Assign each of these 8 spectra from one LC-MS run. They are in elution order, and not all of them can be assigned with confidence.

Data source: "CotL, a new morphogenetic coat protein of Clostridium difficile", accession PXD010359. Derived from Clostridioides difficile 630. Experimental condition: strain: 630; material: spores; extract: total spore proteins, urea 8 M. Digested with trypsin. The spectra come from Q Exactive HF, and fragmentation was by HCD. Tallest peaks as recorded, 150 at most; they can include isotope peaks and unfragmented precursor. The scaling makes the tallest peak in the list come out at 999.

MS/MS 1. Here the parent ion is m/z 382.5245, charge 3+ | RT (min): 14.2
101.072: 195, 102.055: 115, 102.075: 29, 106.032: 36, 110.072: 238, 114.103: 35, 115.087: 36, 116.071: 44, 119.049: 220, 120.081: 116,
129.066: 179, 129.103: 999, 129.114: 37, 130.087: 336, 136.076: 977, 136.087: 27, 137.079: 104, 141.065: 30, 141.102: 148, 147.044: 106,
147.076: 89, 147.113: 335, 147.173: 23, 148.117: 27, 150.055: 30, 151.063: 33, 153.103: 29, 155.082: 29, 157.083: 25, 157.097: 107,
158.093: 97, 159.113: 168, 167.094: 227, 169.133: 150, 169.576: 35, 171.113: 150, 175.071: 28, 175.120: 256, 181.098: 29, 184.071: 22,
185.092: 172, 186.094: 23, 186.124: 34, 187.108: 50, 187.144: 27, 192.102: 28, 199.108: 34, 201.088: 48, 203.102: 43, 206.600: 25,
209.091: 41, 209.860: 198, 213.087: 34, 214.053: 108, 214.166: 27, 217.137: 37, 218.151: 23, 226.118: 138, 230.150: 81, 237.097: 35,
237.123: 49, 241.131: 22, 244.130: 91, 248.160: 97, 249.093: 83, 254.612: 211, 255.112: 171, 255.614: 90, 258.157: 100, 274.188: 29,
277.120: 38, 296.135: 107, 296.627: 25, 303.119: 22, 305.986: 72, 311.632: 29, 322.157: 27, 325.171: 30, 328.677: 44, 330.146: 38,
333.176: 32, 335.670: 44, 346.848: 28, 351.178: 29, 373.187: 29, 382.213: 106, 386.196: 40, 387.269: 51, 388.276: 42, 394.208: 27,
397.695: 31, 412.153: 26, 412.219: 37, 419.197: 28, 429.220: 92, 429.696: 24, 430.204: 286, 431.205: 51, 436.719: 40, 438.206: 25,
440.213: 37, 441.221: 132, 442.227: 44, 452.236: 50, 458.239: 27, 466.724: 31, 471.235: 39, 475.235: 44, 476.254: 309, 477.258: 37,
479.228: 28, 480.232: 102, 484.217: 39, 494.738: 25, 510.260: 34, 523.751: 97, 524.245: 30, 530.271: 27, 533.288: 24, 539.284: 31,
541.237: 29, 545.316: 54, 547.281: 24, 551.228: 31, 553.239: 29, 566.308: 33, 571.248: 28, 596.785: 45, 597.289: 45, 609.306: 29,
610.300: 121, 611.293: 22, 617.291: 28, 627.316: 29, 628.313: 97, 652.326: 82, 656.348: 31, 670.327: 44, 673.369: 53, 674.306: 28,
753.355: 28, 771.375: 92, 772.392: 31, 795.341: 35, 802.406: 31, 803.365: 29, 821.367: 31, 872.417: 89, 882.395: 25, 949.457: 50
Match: VSSTTH[Carbamidomethyl]PMTK
Probability: 0.90
Fragment matches: 129.103 y1-H2O, 130.087 y1-NH3, 147.113 y1, 476.254 y4, 110.072 H immonium, 159.113 a2, 480.232 y8 2+, 523.751 y9 2+, 248.160 y2, 771.375 y6, 872.417 y7, 652.326 y5-H2O, 230.150 y2-H2O, 187.108 b2, 670.327 b6, 116.071 y2-NH3 2+, 335.670 y5 2+, 386.196 y6 2+, 436.719 y7 2+, 471.235 y8-H2O 2+, 484.217 STTH[Carbamidomethyl] internal, 330.146 PMT internal, 477.258 y4 13C, 181.098 y3-H2O 2+, 458.239 y4-H2O, 148.117 y1 13C

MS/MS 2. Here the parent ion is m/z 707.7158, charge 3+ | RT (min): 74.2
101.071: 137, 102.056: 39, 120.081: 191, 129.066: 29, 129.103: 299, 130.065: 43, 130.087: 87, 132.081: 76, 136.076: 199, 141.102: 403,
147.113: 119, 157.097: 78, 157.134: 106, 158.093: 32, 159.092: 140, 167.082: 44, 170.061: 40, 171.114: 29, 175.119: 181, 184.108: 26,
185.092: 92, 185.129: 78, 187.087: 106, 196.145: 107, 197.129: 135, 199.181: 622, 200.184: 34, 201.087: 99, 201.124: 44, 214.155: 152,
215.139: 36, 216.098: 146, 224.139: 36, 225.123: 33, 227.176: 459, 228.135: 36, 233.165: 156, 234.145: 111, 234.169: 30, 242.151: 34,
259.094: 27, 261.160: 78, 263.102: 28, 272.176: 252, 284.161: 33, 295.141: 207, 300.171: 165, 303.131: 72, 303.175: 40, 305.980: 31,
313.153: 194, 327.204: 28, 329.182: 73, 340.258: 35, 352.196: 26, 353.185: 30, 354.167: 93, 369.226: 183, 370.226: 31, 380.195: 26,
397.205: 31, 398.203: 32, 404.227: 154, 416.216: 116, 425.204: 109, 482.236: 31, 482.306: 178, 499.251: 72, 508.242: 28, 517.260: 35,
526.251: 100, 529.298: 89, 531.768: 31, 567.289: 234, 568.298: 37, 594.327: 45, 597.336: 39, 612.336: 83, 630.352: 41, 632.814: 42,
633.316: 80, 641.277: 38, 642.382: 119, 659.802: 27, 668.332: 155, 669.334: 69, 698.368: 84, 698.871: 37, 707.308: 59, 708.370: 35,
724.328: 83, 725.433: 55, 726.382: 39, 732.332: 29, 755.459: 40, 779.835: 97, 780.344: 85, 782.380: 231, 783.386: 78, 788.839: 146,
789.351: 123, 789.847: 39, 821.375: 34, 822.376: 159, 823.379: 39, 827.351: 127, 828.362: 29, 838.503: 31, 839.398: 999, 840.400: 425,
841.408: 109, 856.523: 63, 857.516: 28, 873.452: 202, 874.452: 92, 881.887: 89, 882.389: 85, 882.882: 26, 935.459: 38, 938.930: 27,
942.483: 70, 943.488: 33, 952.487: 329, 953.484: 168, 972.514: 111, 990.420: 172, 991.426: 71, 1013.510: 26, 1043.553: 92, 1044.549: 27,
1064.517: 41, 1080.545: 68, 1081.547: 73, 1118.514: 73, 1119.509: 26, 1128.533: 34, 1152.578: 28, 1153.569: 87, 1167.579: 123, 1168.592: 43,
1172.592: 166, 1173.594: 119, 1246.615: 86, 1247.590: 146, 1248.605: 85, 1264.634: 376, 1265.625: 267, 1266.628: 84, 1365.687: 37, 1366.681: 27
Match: IIISTNLTPSQIGNTYTQR with an M+1 precursor
Probability: 0.99
Fragment matches: 839.398 y7, 199.181 a2, 227.176 b2, 840.400 y7 13C, 1264.634 y11, 952.487 y8, 567.289 y4, 782.380 y6, 295.141 PSQ-H2O internal, 136.076 Y immonium, 313.153 PSQ internal, 175.119 y1, 953.484 y8 13C, 822.376 y7-NH3, 668.332 y5, 404.227 y3, 214.155 QI-CO internal, 216.098 TN internal, 1247.590 y11-NH3, 101.071 Q immonium, 197.129 LT-H2O internal, 1167.579 y10, 642.382 b6, 416.216 ISTN internal, 841.408 y7 13C2, 185.092 PS internal, 1246.615 y11-H2O, 633.316 y11 2+ 13C, 157.097 PS-CO internal, 783.386 y6 13C, 1081.547 y9 13C, 329.182 TNL internal, 303.131 STN internal, 669.334 y5 13C, 1080.545 y9, 856.523 b8, 201.124 IS internal, 167.082 PS-H2O internal, 1168.592 y10 13C, 632.814 y11 2+, 303.175 y2, 755.459 b7, 823.379 y7-NH3 13C, 935.459 y8-NH3, 1365.687 y12, 228.135 NL internal, 215.139 LT internal, 340.258 b3, 200.184 a2 13C, 242.151 QI internal, 158.093 y1-NH3, 838.503 b8-H2O, 531.768 y9-H2O 2+, 171.114 IG internal, 1366.681 y12 13C

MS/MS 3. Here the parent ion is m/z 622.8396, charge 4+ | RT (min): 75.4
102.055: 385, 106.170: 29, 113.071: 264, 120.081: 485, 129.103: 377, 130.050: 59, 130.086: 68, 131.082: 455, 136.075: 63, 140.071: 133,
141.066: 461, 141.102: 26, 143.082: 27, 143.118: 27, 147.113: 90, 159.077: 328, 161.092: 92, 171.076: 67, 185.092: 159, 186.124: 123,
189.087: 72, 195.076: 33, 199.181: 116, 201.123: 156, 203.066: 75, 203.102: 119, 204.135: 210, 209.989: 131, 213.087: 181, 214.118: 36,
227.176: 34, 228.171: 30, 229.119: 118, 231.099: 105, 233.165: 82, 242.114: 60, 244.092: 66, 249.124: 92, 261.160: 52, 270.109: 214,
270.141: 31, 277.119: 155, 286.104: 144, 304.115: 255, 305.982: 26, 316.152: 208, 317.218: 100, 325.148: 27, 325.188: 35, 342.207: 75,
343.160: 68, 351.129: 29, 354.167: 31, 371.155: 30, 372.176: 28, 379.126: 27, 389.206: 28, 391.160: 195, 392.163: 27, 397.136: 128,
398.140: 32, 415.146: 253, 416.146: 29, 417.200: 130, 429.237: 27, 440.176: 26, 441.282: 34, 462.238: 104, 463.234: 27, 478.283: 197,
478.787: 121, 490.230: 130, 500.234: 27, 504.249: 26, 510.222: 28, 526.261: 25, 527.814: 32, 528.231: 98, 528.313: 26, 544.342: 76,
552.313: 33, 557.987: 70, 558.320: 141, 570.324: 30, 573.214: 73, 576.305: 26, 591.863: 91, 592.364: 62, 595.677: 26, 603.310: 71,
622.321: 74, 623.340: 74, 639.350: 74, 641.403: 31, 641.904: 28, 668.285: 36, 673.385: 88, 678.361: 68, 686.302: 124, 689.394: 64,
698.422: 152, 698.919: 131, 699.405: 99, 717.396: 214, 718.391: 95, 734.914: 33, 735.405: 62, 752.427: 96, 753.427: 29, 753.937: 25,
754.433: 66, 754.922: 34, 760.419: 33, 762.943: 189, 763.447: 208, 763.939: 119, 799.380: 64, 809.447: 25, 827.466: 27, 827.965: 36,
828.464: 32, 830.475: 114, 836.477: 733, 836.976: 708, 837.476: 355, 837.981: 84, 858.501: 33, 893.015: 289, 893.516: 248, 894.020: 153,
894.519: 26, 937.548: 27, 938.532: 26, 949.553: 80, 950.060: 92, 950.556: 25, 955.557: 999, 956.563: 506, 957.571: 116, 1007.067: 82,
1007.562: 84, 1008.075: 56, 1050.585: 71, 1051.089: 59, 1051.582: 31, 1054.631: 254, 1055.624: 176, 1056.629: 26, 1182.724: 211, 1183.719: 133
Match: GTETSDLIFENVKVPK[Carbamidomethyl]ENLLGK
Probability: 0.90
Fragment matches: 955.557 y8, 836.477 y14 2+, 836.976 y14 2+ 13C, 956.563 y8 13C, 120.081 F immonium, 141.066 b2-H2O, 131.082 a2, 102.055 E immonium, 129.103 y1-H2O, 837.476 y14 2+ 13C2, 159.077 b2, 893.015 y15 2+, 304.115 TSD internal, 1054.631 y9, 893.516 y15 2+ 13C, 270.109 b3-H2O, 1182.724 y10, 204.135 y2, 763.447 y13 2+ 13C, 316.152 SDL internal, 478.283 y8 2+, 391.160 FEN internal, 762.943 y13 2+, 213.087 TE-H2O internal, 201.123 DL-CO internal, 277.119 FE internal, 894.020 y15 2+ 13C2, 698.422 y12 2+, 286.104 TSD-H2O internal, 1183.719 y10 13C, 698.919 y12 2+ 13C, 490.230 FENV internal, 417.200 TSDL internal, 686.302 b7-H2O, 186.124 y2-H2O, 478.787 y8 2+ 13C, 203.102 TE-CO internal, 229.119 DL internal, 199.181 LI-CO internal, 957.571 y8 13C2, 231.099 TE internal, 317.218 y3, 752.427 PK[Carbamidomethyl]ENLL internal, 950.060 y16 2+ 13C, 161.092 TS-CO internal, 249.124 FE-CO internal, 591.863 y10 2+, 147.113 y1, 673.385 y6, 837.981 y14 2+ 13C3, 1007.562 y17 2+ 13C, 233.165 IF-CO internal, 1007.067 y17 2+, 949.553 y16 2+, 544.342 y5, 203.066 SD internal, 639.350 PK[Carbamidomethyl]ENL internal, 573.214 b6-H2O, 189.087 TS internal, 1050.585 y18 2+, 557.987 y14 3+, 130.086 y1-NH3, 343.160 ENV internal, 171.076 TS-H2O internal, 244.092 EN internal, 754.433 y13-NH3 2+, 799.380 b8-H2O, 592.364 y10 2+ 13C, 1051.089 y18 2+ 13C, 261.160 IF internal, 827.965 y14-NH3 2+, 214.118 NV internal, 227.176 LI internal, 441.282 NVKV internal, 858.501 y7, 527.814 y9 2+, 828.464 y14-NH3 2+ 13C, 641.403 y11 2+, 1051.582 y18 2+ 13C2, 371.155 b4-H2O, 228.171 VK internal, 753.427 PK[Carbamidomethyl]ENLL internal 13C, 641.904 y11 2+ 13C, 937.548 y8-H2O, 392.163 FEN internal 13C, 429.237 SDLI internal, 827.466 y14-H2O 2+, 325.148 ENV-H2O internal, 938.532 y8-NH3, 504.249 IFEN internal, 528.313 y9 2+ 13C, 894.519 y15 2+ 13C3, 595.677 y15 3+, 950.556 y16 2+ 13C2, 526.261 PK[Carbamidomethyl]EN internal

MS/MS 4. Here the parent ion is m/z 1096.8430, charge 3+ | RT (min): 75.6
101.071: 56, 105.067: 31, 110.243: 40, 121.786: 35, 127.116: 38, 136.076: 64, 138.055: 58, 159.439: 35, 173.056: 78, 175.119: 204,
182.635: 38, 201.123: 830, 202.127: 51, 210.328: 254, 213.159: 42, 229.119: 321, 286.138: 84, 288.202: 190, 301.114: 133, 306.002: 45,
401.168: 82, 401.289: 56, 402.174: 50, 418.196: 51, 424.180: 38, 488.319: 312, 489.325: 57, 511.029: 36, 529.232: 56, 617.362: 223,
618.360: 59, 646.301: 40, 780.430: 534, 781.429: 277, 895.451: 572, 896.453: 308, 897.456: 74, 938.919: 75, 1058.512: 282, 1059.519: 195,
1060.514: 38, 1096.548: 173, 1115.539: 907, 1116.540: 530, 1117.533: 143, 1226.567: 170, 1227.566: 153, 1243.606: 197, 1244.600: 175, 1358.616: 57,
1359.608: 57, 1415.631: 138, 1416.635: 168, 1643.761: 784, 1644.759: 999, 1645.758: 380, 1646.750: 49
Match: unidentified

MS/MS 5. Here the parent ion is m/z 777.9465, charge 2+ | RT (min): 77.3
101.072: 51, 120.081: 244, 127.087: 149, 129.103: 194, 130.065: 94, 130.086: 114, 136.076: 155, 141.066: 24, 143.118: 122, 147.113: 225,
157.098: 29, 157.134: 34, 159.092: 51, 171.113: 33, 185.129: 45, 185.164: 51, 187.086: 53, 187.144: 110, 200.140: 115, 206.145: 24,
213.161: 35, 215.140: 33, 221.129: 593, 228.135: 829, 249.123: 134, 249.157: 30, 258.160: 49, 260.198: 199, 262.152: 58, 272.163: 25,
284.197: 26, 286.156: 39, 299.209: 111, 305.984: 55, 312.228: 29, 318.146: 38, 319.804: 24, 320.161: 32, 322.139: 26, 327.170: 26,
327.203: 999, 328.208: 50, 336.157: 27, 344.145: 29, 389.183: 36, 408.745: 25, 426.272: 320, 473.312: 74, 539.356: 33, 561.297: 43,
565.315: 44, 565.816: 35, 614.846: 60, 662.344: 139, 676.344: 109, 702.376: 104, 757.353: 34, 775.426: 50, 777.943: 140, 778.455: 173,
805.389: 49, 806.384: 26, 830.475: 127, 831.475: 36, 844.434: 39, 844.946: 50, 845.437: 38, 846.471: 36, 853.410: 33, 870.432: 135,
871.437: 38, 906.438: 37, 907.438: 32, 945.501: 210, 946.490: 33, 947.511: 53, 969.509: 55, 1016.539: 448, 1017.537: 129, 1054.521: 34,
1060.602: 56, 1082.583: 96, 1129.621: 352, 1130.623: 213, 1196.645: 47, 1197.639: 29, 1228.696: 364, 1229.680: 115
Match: [Carbamyl]-ALVVIADKNDNVIK
Probability: 0.85
Fragment matches: 327.203 b3, 228.135 b2, 1016.539 y9, 1228.696 y11, 1129.621 y10, 426.272 b4, 147.113 y1, 1130.623 y10 13C, 945.501 y8, 260.198 y2, 129.103 y1-H2O, 777.943 precursor 2+, 1017.537 y9 13C, 830.475 y7, 200.140 a2, 130.086 y1-NH3, 299.209 a3, 702.376 y6, 1082.583 b10, 473.312 y4, 614.846 y11 2+, 185.164 LV-CO internal, 328.208 b3 13C, 185.129 IA internal, 565.315 y10 2+, 831.475 y7 13C, 565.816 y10 2+ 13C, 213.161 LV internal, 157.134 IA-CO internal, 539.356 b5, 312.228 LVV internal, 284.197 VIA internal

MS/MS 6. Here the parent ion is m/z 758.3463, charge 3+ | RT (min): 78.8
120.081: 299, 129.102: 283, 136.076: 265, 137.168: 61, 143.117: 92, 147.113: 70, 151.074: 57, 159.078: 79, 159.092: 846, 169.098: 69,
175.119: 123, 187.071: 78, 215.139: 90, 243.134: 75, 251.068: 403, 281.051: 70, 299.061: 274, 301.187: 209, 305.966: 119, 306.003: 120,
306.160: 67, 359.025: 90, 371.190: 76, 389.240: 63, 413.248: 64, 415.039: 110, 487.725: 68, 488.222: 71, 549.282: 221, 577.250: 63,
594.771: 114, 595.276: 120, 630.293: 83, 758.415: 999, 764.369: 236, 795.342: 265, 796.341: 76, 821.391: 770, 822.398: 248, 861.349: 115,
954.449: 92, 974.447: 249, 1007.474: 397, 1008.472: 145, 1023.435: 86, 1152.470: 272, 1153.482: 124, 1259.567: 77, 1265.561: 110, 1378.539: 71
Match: AGWVEHDPMEIWGSQSGVMR with an M+1 precursor
Probability: 0.90
Fragment matches: 159.092 W immonium, 821.391 y8, 1007.474 y9, 1152.470 b10, 795.342 b7, 822.398 y8 13C, 764.369 y7, 549.282 y5, 1008.472 y9 13C, 1153.482 b10 13C, 175.119 y1, 1265.561 b11, 215.139 EI-CO internal, 1023.435 b9, 796.341 b7 13C, 243.134 EI internal, 306.160 y2

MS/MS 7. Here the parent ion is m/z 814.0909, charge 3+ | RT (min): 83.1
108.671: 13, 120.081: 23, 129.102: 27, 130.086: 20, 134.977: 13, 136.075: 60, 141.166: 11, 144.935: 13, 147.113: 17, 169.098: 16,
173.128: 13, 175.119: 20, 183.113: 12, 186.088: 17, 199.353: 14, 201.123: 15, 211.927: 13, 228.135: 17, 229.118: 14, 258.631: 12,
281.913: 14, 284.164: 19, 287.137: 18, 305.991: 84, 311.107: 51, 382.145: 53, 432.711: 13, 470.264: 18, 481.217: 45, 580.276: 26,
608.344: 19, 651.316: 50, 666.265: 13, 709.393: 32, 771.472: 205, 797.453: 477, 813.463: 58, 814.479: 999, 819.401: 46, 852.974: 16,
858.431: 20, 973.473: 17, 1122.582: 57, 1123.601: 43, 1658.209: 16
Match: M[Oxidation]YAVVAPAITGQVEANVTYGQIK with an M+1 precursor
Probability: 0.90
Fragment matches: 136.075 Y immonium, 1122.582 y10, 382.145 b3, 311.107 b2, 651.316 b6, 819.401 b8, 481.217 b4, 709.393 y6, 129.102 y1-H2O, 580.276 b5, 130.086 y1-NH3, 608.344 y5, 287.137 TGQ internal, 147.113 y1

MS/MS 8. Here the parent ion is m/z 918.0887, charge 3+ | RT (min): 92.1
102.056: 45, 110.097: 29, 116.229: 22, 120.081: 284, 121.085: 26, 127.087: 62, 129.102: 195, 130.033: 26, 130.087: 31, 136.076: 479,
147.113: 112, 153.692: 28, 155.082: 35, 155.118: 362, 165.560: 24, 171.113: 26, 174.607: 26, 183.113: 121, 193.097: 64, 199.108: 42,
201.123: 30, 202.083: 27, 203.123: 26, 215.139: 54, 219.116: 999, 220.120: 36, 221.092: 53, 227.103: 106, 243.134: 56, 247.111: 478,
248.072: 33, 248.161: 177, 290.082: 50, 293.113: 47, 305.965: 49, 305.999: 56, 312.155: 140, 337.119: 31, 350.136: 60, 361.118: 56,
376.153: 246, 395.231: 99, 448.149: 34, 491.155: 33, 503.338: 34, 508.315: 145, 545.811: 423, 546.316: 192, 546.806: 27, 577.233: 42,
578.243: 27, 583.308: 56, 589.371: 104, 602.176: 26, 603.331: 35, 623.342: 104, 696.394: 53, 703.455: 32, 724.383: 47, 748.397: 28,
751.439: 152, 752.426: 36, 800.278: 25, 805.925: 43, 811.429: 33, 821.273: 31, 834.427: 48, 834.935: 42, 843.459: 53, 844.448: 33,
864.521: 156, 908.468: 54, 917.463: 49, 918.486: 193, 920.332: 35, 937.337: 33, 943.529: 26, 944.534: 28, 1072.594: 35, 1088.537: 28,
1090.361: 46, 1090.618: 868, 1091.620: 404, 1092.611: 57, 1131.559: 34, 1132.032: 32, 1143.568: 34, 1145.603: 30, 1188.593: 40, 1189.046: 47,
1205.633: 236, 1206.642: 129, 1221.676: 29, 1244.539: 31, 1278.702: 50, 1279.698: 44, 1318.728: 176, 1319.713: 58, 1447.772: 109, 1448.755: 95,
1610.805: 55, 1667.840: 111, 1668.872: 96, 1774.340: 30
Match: M[Oxidation]VENSC[Carbamidomethyl]EAFGYELDPEIKDIFTK with an M+1 precursor
Probability: 0.99
Fragment matches: 219.116 a2, 1090.618 y9, 136.076 Y immonium, 247.111 b2, 545.811 y9 2+, 1091.620 y9 13C, 120.081 F immonium, 376.153 b3, 1205.633 y10, 129.102 y1-H2O, 546.316 y9 2+ 13C, 248.161 y2, 1318.728 y11, 864.521 y7, 751.439 y6, 508.315 y4, 312.155 b3-CH4SO, 1206.642 y10 13C, 183.113 b2-CH4SO, 147.113 y1, 1667.840 y14, 1447.772 y12, 227.103 PE internal, 623.342 y5, 395.231 y3, 193.097 GY-CO internal, 350.136 GYE internal, 361.118 C[Carbamidomethyl]EA internal, 243.134 EL internal, 583.308 PEIKD internal, 215.139 EL-CO internal, 696.394 PEIKDI internal, 221.092 GY internal, 290.082 C[Carbamidomethyl]E internal, 834.427 y14 2+, 293.113 YE internal, 724.383 y12 2+, 102.056 E immonium, 805.925 y13 2+, 199.108 PE-CO internal, 577.233 b5, 834.935 y14 2+ 13C, 220.120 a2 13C, 603.331 y10 2+, 1072.594 y9-H2O, 448.149 SC[Carbamidomethyl]EA internal, 937.337 b8, 491.155 ENSC[Carbamidomethyl] internal, 248.072 SC[Carbamidomethyl] internal, 130.087 y1-NH3, 202.083 NS internal, 121.085 F immonium 13C